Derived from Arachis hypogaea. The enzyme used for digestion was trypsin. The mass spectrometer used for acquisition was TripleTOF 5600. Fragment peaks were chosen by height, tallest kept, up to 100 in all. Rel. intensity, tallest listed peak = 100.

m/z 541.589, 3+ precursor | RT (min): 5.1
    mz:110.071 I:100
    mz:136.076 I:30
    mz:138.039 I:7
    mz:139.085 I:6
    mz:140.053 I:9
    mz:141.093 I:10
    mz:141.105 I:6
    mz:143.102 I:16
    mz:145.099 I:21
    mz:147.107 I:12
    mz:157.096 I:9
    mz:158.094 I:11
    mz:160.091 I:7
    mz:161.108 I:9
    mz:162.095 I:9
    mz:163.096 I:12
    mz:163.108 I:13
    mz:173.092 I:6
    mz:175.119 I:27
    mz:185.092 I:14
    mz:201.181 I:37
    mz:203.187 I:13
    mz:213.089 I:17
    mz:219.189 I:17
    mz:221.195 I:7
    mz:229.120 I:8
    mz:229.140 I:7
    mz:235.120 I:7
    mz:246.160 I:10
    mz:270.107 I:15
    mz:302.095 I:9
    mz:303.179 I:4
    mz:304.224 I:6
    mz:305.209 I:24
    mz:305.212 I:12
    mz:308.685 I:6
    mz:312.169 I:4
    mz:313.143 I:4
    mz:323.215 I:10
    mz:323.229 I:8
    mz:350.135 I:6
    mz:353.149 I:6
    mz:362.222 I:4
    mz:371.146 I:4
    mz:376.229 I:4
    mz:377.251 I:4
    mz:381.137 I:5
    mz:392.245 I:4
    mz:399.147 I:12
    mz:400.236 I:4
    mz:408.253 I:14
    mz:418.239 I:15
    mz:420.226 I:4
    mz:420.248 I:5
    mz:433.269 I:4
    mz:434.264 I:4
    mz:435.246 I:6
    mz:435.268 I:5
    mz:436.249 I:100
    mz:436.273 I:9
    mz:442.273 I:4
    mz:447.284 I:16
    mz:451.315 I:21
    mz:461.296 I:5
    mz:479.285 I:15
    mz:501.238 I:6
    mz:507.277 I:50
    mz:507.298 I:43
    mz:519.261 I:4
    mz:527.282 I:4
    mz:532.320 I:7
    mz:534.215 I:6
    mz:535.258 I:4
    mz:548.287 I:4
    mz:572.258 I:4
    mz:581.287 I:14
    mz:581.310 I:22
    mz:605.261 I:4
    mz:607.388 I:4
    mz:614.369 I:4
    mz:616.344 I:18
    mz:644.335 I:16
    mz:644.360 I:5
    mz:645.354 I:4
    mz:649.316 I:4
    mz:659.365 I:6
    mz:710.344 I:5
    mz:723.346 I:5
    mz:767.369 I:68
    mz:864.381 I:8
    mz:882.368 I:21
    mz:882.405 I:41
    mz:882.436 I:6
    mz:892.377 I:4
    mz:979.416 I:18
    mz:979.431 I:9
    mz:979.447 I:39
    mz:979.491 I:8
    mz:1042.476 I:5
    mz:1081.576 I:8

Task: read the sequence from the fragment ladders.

From precursor m/z 541.589 and charge 3+, the neutral mass comes to 1621.745 Da.

y series | from C-terminus | start H2O + H+ (19.018):
y1 175.119: +156.101 = R
y2 246.160: +71.041 = A
y4 418.239: +172.079 = a gap that could be A + T
y5 581.310: +163.071 = Y
y6 710.344: +129.034 = E
y7 767.369: +57.025 = G
y8 882.405: +115.036 = D
y9 979.447: +97.042 = P
MH+ minus the last y ion: 643.31 = a stretch that the mass alone does not identify

With a proton (1.007) as the starting point, the b ladder from the N-terminus reads:
b1 436.249: +435.242 = M with the terminal +304.21
b2 507.298: +71.049 = A
b3 644.360: +137.062 = H

Sequence with mass gaps: [+304.2054]-MAHPDGEY(172.079 Da)AR.

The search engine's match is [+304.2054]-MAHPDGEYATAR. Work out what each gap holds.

AT weighs 172.085, for the gap of 172.079.
The whole peptide comes to 1621.783 Da, against 1621.745 measured.

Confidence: confident
Labelled peaks: Imm-H (110.071), Imm-Y (136.076), int(AT-CO) (145.099), y1-NH3 (158.094), int(AT) (173.092), y1 (175.119), int(PD-CO) (185.092), int(PD) (213.089), int(HP) (235.120), y2 (246.160), int(PDG) (270.107), tag ion (305.212), int(GEY) (350.135), y4-H2O (400.236), a1 (408.253), y4 (418.239), b1 (436.249), b2 (507.298), y5 (581.310), a3 (616.344), b3 (644.360), y6 (710.344), y7 (767.369), y8-H2O (864.381), y8 (882.405), y9 (979.447), b7 (1042.476)